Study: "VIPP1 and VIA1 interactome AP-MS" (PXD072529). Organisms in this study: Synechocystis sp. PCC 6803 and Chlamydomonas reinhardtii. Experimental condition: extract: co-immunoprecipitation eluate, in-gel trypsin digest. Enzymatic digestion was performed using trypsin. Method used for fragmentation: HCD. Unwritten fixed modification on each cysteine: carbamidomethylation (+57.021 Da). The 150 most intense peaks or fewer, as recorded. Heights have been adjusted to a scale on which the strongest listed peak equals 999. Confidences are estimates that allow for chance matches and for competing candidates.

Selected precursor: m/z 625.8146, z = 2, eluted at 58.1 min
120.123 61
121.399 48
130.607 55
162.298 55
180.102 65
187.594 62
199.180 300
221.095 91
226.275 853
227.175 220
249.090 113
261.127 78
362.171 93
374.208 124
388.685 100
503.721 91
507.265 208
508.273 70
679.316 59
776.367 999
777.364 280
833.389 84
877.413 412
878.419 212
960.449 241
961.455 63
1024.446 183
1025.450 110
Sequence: LLM(ox)TPGDQGFR - high
Modified residues: oxidation on M3
Monoisotopic mass: 1249.6125 Da
Neutral mass: 1249.615 Da
Matched peaks: 507.265 = y4; 679.316 = y6; 776.367 = y7; 388.685 = y7^2; 877.413 = y8; 1024.446 = y9; 227.175 = b2; 374.208 = b3; 960.449 = y9-CH4SO; 503.721 = y9-H2O^2; 199.180 = a2; 221.095 = int M(ox)T-CO; 249.090 = int M(ox)T; 261.127 = int LM(ox); 362.171 = int LM(ox)T; 508.273 = y4 iso1; 777.364 = y7 iso1; 878.419 = y8 iso1; 961.455 = y9-CH4SO iso1; 1025.450 = y9 iso1